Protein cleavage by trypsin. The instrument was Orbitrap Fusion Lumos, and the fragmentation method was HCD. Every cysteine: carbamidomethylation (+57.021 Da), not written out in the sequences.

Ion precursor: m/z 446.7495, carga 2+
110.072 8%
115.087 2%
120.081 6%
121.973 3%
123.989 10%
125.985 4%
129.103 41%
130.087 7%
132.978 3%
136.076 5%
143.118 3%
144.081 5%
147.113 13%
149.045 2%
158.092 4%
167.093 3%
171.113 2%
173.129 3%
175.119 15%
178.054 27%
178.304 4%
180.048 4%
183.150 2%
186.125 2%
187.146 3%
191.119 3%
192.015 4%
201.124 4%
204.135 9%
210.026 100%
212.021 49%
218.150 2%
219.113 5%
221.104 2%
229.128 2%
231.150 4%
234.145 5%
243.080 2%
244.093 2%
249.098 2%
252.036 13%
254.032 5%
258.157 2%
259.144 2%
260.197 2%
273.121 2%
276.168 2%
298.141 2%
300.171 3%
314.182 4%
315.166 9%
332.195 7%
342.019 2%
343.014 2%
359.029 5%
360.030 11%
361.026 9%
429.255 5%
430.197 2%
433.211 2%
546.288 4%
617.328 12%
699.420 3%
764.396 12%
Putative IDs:
1) KFAVDQGK | 99%
Modifications: none
Molecular formula: C40H65N11O12
Explained intensity: 28%
Bond coverage: 6 of 7
Annotated peaks:
110.072 8% (unknown)
115.087 2% (unknown)
120.081 6% (imm. F)
121.973 3% (unknown)
123.989 10% (unknown)
125.985 4% (unknown)
129.103 41% (y1-H2O)
130.087 7% (y1-NH3)
132.978 3% (unknown)
136.076 5% (unknown)
143.118 3% (unknown)
144.081 5% (unknown)
147.113 13% (y1)
149.045 2% (unknown)
158.092 4% (unknown)
167.093 3% (unknown)
171.113 2% (unknown)
173.129 3% (unknown)
175.119 15% (unknown)
178.054 27% (unknown)
178.304 4% (unknown)
180.048 4% (unknown)
183.150 2% (unknown)
186.125 2% (y2-H2O)
187.146 3% (unknown)
191.119 3% (unknown)
192.015 4% (unknown)
201.124 4% (unknown)
204.135 9% (y2)
210.026 100% (unknown)
212.021 49% (unknown)
218.150 2% (unknown)
219.113 5% (unknown)
221.104 2% (unknown)
229.128 2% (unknown)
231.150 4% (unknown)
234.145 5% (unknown)
243.080 2% (unknown)
244.093 2% (unknown)
249.098 2% (unknown)
252.036 13% (unknown)
254.032 5% (unknown)
258.157 2% (b2-H2O)
259.144 2% (b2-NH3)
260.197 2% (unknown)
273.121 2% (unknown)
276.168 2% (b2)
298.141 2% (unknown)
300.171 3% (unknown)
314.182 4% (y3-H2O)
315.166 9% (y3-NH3)
332.195 7% (y3)
342.019 2% (unknown)
343.014 2% (unknown)
359.029 5% (unknown)
360.030 11% (unknown)
361.026 9% (unknown)
429.255 5% (b4-NH3)
430.197 2% (y4-NH3)
433.211 2% (unknown)
546.288 4% (y5)
617.328 12% (y6)
699.420 3% (unknown)
764.396 12% (y7)